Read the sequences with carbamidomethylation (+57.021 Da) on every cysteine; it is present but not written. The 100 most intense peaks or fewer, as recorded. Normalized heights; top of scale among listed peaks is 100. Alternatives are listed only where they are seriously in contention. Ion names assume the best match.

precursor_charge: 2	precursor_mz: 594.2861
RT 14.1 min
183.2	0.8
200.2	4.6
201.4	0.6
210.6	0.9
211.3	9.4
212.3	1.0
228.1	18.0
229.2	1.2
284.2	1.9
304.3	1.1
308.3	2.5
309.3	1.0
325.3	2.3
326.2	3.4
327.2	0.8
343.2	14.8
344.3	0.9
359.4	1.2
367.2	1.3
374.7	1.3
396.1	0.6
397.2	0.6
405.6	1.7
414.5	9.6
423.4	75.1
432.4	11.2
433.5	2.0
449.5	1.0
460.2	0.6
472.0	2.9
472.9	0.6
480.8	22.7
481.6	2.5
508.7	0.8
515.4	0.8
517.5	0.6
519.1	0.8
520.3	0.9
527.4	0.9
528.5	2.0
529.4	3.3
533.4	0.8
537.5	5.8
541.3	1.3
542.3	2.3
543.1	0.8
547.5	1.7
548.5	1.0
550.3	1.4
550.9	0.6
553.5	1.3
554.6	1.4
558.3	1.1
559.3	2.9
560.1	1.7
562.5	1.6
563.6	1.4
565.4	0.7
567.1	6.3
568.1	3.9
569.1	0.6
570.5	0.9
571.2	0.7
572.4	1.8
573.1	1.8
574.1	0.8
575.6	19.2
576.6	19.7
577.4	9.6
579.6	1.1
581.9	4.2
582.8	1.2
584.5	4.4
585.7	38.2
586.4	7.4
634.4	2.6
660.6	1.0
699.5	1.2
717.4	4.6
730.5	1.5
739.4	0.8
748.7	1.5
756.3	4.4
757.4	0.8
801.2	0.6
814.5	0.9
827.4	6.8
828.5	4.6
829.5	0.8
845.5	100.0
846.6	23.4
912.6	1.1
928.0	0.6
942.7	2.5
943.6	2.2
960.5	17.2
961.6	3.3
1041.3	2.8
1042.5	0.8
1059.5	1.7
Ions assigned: 432.4 -> y3 +REK; 634.4 -> y5 +SD; 845.5 -> y7 +PN; 423.4 -> y7++; 960.5 -> y8 +D; 480.8 -> y8++; 228.1 -> b2 +NL; 343.2 -> b3 +D; 756.3 -> b7; 1041.3 -> b9 +RE; 529.4 -> y4-H2O; 827.4 -> y7-H2O; 211.3 -> b2-NH3; 325.3 -> b3-H2O; 326.2 -> b3-NH3; 200.2 -> a2; 414.5 -> y7-H2O++ or y3-H2O; 585.7 -> prec-H2O++; 433.5 -> y3 M+1; 757.4 -> b7 M+1; 846.6 -> y7 M+1; 961.6 -> y8 M+1; 1042.5 -> b9 M+1
Peptide candidates:
1. NLDPNSDREK, 0.99
Calculated monoisotopic mass: 1186.5578 Da; Intensity explained: 69%; Bond coverage: 5 of 9; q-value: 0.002; Measured neutral mass: 1186.558 Da; Order not shown by the fragments: N1-L2, P4-N5, S6-D7, R8-E9

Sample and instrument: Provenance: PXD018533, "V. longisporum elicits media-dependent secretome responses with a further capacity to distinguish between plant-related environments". The sample material stems from Verticillium longisporum. Sample details: strain: Vl43; material: culture supernatant (exoproteome); medium: simulated xylem medium; time: 4 days in test medium after 4 days pre-culture. Protein digestion was performed with trypsin. Tandem mass spectra were obtained on LTQ Orbitrap Velos by means of CID fragmentation. Low-resolution MS/MS; allow 0.5 m/z on fragment masses.